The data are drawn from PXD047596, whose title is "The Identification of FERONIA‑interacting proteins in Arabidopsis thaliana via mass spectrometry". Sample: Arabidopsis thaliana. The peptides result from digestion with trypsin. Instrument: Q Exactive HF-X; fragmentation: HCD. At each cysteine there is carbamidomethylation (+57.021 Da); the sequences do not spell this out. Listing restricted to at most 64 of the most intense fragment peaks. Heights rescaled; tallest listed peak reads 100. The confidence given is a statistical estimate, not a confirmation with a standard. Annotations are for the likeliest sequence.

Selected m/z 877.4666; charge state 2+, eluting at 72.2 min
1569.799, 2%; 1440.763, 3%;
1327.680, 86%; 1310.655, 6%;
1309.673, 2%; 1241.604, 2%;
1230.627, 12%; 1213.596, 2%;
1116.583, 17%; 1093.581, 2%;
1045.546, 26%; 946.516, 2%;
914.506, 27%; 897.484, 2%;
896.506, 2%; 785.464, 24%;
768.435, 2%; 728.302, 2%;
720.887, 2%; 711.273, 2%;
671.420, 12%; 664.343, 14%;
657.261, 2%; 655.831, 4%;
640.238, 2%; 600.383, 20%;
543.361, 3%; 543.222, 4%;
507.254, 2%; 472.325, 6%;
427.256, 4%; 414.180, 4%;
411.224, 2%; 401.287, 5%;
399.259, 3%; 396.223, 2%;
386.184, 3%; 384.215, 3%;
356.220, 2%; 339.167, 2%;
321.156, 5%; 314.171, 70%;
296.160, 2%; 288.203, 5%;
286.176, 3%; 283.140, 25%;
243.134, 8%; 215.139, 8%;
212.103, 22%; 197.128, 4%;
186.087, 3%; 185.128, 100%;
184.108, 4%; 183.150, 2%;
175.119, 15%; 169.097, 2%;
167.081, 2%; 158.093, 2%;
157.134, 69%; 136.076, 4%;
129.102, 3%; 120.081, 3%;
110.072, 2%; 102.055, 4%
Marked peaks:
175.119 → y1
288.203 → y2
401.287 → y3
472.325 → y4
543.361 → y5
600.383 → y6
671.420 → y7
785.464 → y8
914.506 → y9
1045.546 → y10
1116.583 → y11
1230.627 → y12
1327.680 → y13
664.343 → y13++
1440.763 → y14
720.887 → y14++
1569.799 → y15
185.128 → b2
314.171 → b3
427.256 → b4
158.093 → y1-NH3
768.435 → y8-NH3
897.484 → y9-NH3
1213.596 → y12-NH3
1309.673 → y13-H2O
1310.655 → y13-NH3
655.831 → y13-NH3++
296.160 → b3-H2O
157.134 → a2
286.176 → a3
399.259 → a4
184.108 → int. PN-CO
186.087 → int. NA
212.103 → int. PN
215.139 → int. IE-CO
243.134 → int. IE
283.140 → int. PNA
356.220 → int. IEL
396.223 → int. LPNA
414.180 → int. PNAM
543.222 → int. PNAME
102.055 → imm. E
Possible sequences:
  AIELPNAMENAGAALIR (99%)
Molecular formula: C75H128N22O24S; Precursor error: -0.3 ppm; Explained intensity: 92%; Bonds covered: 15 of 16; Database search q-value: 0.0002; Measured neutral mass: 1752.919 Da